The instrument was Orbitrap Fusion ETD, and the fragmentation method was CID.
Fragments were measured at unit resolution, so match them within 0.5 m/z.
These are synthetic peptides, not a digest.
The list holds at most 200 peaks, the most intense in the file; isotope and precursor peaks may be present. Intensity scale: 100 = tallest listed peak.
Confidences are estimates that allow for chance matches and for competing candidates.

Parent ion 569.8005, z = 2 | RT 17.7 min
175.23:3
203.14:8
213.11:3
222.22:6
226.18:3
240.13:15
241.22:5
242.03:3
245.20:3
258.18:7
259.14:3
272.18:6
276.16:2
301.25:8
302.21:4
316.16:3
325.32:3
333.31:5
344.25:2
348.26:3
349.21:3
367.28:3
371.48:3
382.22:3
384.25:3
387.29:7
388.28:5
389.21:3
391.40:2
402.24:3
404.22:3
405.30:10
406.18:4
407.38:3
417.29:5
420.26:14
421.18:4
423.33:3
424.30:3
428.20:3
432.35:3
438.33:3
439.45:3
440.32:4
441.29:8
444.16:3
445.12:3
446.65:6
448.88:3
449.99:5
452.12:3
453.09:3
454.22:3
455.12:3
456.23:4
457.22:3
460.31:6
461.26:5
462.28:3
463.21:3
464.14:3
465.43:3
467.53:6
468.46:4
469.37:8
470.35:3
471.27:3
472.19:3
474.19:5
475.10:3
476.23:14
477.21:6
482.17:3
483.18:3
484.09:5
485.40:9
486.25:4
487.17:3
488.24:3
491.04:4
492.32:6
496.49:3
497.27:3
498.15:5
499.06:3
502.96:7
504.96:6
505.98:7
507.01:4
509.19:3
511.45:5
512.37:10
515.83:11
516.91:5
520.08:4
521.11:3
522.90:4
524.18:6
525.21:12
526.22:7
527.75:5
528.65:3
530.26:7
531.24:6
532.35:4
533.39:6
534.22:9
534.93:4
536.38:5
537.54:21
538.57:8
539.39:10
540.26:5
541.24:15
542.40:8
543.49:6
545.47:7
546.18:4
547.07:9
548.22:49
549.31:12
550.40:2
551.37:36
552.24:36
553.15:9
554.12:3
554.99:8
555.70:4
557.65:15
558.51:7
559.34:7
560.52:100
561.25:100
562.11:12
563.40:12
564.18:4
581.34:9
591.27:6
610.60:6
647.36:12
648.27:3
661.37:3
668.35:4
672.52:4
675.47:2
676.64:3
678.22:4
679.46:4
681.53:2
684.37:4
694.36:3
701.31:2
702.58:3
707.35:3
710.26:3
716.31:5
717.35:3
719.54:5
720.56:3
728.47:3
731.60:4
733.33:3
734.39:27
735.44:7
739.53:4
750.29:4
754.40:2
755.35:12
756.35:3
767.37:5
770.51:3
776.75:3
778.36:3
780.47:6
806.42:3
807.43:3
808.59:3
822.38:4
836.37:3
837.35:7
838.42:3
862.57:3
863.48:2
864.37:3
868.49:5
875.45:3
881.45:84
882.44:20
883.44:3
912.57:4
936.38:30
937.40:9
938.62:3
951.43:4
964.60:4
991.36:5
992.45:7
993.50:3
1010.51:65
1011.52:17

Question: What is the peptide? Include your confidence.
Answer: KEFSVQSSAR, 0.99

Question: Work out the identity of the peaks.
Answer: 240.13 is b2-H2O; 258.18 is b2; 405.30 is b3; 420.26 is y4; 421.18 is y4 13C; 441.29 is y8^2; 492.32 is b4; 548.22 is y5; 549.31 is y5 13C; 561.25 is prec-H2O^2; 647.36 is y6; 648.27 is y6 13C; 734.39 is y7; 735.44 is y7 13C; 806.42 is b7; 875.45 is b8-H2O; 881.45 is y8; 882.44 is y8 13C; 1010.51 is y9; 1011.52 is y9 13C

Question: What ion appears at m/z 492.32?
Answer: m/z: 492.32 | Ion: b4 | Description: the first 4 residues (KEFS), charge 1+

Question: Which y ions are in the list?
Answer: y4, y5, y6, y7, y8 and y9.

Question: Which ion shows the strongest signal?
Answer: Assignment for m/z 561.25: prec-H2O^2, i.e. the whole peptide after loss of water.

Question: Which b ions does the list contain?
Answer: b2, b3, b4 and b7.